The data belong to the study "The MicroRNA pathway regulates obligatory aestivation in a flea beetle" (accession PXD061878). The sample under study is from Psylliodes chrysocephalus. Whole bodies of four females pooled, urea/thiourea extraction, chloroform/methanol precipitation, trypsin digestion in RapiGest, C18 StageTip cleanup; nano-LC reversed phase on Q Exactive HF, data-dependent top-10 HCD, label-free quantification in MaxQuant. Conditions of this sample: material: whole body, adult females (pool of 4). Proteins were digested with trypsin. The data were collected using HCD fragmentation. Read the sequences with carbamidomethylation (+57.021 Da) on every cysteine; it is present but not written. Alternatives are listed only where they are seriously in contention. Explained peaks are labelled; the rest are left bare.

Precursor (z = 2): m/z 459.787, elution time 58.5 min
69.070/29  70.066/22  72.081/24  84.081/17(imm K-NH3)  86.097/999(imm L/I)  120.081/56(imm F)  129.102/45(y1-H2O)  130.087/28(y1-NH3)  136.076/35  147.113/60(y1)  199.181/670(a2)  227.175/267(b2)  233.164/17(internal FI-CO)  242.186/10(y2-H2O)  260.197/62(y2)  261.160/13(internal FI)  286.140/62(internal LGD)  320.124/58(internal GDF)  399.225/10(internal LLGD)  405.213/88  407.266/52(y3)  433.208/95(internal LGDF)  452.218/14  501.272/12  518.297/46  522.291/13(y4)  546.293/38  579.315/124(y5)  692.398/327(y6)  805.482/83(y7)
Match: ILLGDFIK
Posterior probability: 0.99
Modified residues: none
Elemental formula: C45H75N9O11
Calculated mass: 917.5586 Da
Explained intensity: 91%
Bonds covered: 7 of 7
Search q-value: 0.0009
Protein match: Importin N-terminal domain-containing protein (PSYICH_LOCUS9995, A0A9P0GE21)
Position in protein: 1051-1058